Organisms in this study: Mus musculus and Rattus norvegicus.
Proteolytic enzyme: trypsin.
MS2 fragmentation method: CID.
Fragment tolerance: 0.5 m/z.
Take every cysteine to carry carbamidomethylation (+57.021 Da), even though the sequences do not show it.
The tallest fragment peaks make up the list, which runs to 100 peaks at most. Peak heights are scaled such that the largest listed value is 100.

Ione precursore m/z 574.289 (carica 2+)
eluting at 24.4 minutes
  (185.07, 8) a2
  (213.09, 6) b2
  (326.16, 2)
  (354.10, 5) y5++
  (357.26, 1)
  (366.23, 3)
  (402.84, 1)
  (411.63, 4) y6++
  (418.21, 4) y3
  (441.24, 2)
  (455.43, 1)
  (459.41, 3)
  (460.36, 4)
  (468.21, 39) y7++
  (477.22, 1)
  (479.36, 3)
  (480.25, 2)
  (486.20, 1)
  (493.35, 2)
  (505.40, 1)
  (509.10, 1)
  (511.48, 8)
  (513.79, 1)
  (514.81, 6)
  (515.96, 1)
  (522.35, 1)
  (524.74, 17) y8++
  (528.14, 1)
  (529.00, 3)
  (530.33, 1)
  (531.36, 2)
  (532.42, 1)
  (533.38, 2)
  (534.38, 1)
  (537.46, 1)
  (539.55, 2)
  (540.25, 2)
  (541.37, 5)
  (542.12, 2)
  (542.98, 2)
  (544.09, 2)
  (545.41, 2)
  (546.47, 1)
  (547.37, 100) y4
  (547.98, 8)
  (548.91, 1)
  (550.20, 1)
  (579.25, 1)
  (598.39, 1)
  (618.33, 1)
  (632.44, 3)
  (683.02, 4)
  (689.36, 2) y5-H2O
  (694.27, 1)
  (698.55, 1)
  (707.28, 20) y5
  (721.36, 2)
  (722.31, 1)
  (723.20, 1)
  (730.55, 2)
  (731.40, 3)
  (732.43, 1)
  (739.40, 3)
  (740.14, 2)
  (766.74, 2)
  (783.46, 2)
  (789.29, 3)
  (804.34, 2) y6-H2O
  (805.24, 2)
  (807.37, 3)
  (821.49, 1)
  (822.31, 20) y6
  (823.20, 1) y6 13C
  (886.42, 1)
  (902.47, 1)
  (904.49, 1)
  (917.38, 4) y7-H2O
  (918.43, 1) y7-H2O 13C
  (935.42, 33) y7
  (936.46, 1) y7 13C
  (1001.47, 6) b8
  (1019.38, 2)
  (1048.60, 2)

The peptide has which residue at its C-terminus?
K, that is, lysine.

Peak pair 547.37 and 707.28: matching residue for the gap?
The gap comes to 159.91. The residue that fits is cysteine (C) with carbamidomethylation, residue mass 160.03.

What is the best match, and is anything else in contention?
- VILDCERDK - firm

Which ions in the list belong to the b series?
b2 and b8.

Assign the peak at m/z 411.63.
mz=411.63; ion=y6++; description=the last 6 residues (DCERDK), charge 2+

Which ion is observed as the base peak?
m/z 547.37 is y4: the last 4 residues (ERDK), charge 1+.